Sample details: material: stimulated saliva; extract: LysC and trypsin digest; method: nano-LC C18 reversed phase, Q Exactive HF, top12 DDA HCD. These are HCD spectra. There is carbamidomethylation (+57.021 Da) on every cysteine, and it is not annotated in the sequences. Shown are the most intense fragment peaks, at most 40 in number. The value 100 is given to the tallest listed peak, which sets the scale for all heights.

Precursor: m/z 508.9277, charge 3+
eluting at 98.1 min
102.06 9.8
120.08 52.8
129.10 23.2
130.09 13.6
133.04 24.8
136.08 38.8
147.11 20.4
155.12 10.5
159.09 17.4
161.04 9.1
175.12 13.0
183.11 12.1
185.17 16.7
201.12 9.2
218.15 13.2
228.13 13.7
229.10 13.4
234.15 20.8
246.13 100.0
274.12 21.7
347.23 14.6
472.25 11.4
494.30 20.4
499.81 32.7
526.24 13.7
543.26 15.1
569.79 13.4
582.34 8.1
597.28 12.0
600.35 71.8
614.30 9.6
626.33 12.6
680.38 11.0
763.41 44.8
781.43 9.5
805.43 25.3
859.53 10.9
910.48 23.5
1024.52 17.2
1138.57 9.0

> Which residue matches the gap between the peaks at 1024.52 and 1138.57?
Subtraction gives 114.05, which matches the residue mass of asparagine (N) (114.04).

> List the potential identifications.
{"CLLNNFYPREAK": "99%"}

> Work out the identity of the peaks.
immonium E (102.06), immonium F (120.08), y1-H2O (129.10), y1-NH3 (130.09), a1 (133.04), immonium Y (136.08), y1 (147.11), y2-NH3 (201.12), y2 (218.15), internal-LN (228.13), a2 (246.13), b2 (274.12), y9++ (569.79), y5-H2O (582.34), b5-H2O (597.28), y5 (600.35), y10++ (626.33), y6 (763.41), y7 (910.48), y8 (1024.52), y9 (1138.57)

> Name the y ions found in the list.
y1, y2, y5, y6, y7, y8, y9 and y10.

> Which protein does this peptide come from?
Immunoglobulin kappa constant (IGKC, P01834), residues 27 to 38; the same sequence is also encoded elsewhere (other genes: 1).